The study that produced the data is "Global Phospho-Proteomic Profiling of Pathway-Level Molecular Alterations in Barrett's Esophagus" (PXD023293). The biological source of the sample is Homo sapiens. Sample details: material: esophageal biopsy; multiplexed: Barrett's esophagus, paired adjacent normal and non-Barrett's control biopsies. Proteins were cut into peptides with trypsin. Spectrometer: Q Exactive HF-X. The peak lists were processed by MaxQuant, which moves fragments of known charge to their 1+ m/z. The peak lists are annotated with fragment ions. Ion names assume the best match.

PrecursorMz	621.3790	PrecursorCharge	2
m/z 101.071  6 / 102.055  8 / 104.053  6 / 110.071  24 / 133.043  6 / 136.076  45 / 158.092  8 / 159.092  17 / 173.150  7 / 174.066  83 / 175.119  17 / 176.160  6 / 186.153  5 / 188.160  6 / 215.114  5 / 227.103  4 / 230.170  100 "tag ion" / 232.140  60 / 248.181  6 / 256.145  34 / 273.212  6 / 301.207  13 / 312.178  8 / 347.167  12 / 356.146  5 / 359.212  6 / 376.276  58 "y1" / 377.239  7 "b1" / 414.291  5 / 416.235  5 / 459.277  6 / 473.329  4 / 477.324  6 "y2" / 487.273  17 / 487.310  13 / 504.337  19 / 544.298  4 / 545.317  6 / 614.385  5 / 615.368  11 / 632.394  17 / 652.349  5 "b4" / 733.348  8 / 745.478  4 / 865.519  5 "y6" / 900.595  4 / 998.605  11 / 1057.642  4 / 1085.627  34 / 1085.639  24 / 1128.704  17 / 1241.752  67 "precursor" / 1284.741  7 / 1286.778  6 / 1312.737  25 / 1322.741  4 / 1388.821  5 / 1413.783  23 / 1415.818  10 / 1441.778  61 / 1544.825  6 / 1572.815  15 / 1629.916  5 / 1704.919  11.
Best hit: [TMT6plex]-FSSTLTK[TMT6plex] [90%]
Modified residues: a TMT 6/10/11-plex tag on the N-terminus and a TMT 6/10/11-plex tag on K7; Formula: C51[13C]8H98N10[15N]2O16; Monoisotopic mass: 1240.7433 Da; Mass error: +0.1 ppm; Explained intensity: 24%; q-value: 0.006; Species: Homo sapiens; Residues whose order the peaks leave open: S2-T4